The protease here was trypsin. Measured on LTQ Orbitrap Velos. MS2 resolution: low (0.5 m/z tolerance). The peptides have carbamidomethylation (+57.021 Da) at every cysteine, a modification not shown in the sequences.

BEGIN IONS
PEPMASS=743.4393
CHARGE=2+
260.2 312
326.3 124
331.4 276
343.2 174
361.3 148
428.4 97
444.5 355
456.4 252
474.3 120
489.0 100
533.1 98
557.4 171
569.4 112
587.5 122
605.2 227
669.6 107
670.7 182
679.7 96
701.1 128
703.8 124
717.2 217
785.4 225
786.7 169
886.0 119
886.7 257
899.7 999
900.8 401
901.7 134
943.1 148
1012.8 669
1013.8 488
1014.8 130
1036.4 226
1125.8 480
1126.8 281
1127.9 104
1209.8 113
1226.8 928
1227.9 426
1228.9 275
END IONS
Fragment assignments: 331.4: y3, 444.5: y4, 557.4: y5, 670.7: y6, 899.7: y8, 1012.8: y9, 1125.8: y10, 1226.8: y11, 260.2: b2, 361.3: b3, 474.3: b4, 587.5: b5, 1209.8: y11-NH3, 343.2: b3-H2O, 456.4: b4-H2O, 569.4: b5-H2O, 900.8: y8 isotope, 1013.8: y9 isotope, 1126.8: y10 isotope, 1227.9: y11 isotope
Assignment: MQTLLNDLLLLAK, probability 0.99
Chemical formula: C67H120N16O19S | Calculated monoisotopic mass: 1484.8636 Da | Error: +0.3 ppm | Share of listed intensity explained: 69% | Cleavages seen: 8 of 12 | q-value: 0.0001